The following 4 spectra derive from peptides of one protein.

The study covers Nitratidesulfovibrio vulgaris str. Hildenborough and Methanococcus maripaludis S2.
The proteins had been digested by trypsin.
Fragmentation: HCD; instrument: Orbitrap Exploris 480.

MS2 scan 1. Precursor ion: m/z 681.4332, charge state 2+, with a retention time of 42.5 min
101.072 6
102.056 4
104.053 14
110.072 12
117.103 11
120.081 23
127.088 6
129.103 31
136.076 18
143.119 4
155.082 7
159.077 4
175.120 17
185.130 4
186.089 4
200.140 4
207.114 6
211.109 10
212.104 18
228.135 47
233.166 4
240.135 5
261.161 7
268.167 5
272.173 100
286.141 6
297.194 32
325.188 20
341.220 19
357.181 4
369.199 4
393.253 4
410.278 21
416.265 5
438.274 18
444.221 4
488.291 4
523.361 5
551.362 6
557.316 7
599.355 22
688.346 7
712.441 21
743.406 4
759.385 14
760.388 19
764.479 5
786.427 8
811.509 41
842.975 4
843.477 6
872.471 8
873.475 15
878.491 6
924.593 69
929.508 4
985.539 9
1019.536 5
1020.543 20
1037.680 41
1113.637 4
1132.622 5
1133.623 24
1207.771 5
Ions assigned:
175.120 → y1
599.355 → y5
712.441 → y6
811.509 → y7
924.593 → y8
1037.680 → y9
155.082 → b2
212.104 → b3
325.188 → b4
438.274 → b5
551.362 → b6
127.088 → a2
297.194 → a4
410.278 → a5
523.361 → a6
268.167 → internal PGL
Ranked matches:
1) GPGLIIVIPVIDR (99%)
Probable co-eluting peptide: VQLFIAMLGDPR, 2+, precursor 680.38. Ions: b2 228.135, y2 272.173, b3 341.220, y4 444.221, b4 488.291, y6 688.346, y7 759.385, y8 872.471, y9 1019.536, y10 1132.622

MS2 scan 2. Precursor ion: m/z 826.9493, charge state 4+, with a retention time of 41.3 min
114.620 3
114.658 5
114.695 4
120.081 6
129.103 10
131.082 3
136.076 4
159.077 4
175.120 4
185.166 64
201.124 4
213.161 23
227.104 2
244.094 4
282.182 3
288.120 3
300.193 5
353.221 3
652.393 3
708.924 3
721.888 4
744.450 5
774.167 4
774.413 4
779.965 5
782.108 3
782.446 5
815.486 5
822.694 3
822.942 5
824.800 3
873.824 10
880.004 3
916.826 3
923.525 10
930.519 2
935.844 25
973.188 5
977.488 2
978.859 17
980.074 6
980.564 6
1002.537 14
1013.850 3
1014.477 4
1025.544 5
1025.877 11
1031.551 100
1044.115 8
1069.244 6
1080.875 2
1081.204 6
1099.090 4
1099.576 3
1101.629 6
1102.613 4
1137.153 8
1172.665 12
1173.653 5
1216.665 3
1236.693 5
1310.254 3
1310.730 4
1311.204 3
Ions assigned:
175.120 → y1
652.393 → y11^2
708.924 → y12^2
744.450 → y13^2
779.965 → y14^2
815.486 → y15^2
880.004 → y16^2
923.525 → y17^2
980.074 → y18^2
1044.115 → y19^2
1101.629 → y20^2
1137.153 → y21^2
1172.665 → y22^2
782.108 → y22^3
1236.693 → y23^2
824.800 → y23^3
873.824 → y24^3
916.826 → y25^3
935.844 → y26^3
978.859 → y27^3
1002.537 → y28^3
1031.551 → y29^3
1069.244 → y30^3
213.161 → b2
300.193 → b3
1102.613 → y9-NH3
1173.653 → y10-NH3
282.182 → b3-H2O
353.221 → b4-H2O
185.166 → a2
822.694 → p-NH3^4
131.082 → internal SA-CO
159.077 → internal SA
201.124 → internal IS
227.104 → internal PE
288.120 → internal SAE
120.081 → Imm-F
782.446 → y22^3 iso1
822.942 → p-NH3^4 iso1
Ranked matches:
1) VISAEGEFQAADKLSEAAAIIARHPEALQLR (99%)

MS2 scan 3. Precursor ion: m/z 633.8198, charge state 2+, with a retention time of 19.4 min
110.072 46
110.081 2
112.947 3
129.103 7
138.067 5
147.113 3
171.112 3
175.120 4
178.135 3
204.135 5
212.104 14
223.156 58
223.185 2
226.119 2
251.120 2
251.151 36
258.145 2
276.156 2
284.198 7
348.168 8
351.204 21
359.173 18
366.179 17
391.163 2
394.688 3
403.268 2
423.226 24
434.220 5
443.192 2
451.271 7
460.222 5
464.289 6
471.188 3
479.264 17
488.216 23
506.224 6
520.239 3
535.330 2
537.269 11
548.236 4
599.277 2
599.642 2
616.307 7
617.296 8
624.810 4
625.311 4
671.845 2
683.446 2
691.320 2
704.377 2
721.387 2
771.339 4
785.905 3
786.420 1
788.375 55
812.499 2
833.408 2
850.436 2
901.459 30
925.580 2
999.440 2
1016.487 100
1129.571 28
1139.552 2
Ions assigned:
175.120 → y1
434.220 → y3
691.320 → y5
788.375 → y6
394.688 → y6^2
901.459 → y7
1016.487 → y8
1129.571 → y9
251.151 → b2
366.179 → b3
479.264 → b4
704.377 → b6
348.168 → b3-H2O
223.156 → a2
451.271 → a4
624.810 → p-H2O^2
625.311 → p-NH3^2
226.119 → internal PQ
110.072 → Imm-H
Ranked matches:
1) HIDLPQEMQR (99%)

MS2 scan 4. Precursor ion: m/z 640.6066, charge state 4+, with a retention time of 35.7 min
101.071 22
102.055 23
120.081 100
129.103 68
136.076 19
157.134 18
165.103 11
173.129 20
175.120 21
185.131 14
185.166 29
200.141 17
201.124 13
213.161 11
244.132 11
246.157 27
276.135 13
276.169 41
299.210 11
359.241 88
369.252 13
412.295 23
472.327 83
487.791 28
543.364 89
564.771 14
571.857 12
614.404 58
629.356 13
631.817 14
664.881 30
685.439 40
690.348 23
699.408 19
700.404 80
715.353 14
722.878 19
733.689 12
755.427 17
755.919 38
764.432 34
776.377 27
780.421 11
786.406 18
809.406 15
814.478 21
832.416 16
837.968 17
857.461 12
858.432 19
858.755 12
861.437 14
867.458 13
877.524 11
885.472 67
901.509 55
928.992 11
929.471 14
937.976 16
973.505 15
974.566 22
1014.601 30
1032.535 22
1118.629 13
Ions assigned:
175.120 → y1
246.157 → y2
359.241 → y3
472.327 → y4
543.364 → y5
614.404 → y6
685.439 → y7
814.478 → y8
901.509 → y9
1014.601 → y10
571.857 → y11^2
629.356 → y12^2
664.881 → y13^2
700.404 → y14^2
764.432 → y15^2
837.968 → y16^2
200.141 → b2
299.210 → b3
412.295 → b4
699.408 → b7
885.472 → b9
1032.535 → b10
937.976 → b18^2
973.505 → b19^2
755.427 → y15-H2O^2
755.919 → y15-NH3^2
867.458 → b9-H2O
929.471 → b18-NH3^2
157.134 → internal AI-CO
173.129 → internal IS-CO
185.131 → internal AI
185.166 → internal VI-CO
201.124 → internal IS
213.161 → internal VI
244.132 → internal DK
276.135 → internal FQ
369.252 → internal AAII
101.071 → Imm-Q
102.055 → Imm-E
120.081 → Imm-F
Ranked matches:
1) AKVISAEGEFQAADKLSEAAAIIAR (99%)
Probable co-eluting peptide: FKDADLIGSPYQLVLGGK, 3+, precursor 641.03. Ions: b6 690.348, y8 877.524, y9 974.566, y11 1118.629

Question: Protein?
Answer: SPFH domain/Band 7 family protein (DVU_3355, Q725R9, Nitratidesulfovibrio vulgaris).

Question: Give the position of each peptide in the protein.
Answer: GPGLIIVIPVIDR (41-53), HIDLPQEMQR (159-168), AKVISAEGEFQAADKLSEAAAIIAR (182-206), VISAEGEFQAADKLSEAAAIIARHPEALQLR (184-214).

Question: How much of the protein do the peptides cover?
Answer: Sequence coverage is 22% (56 of 251 residues).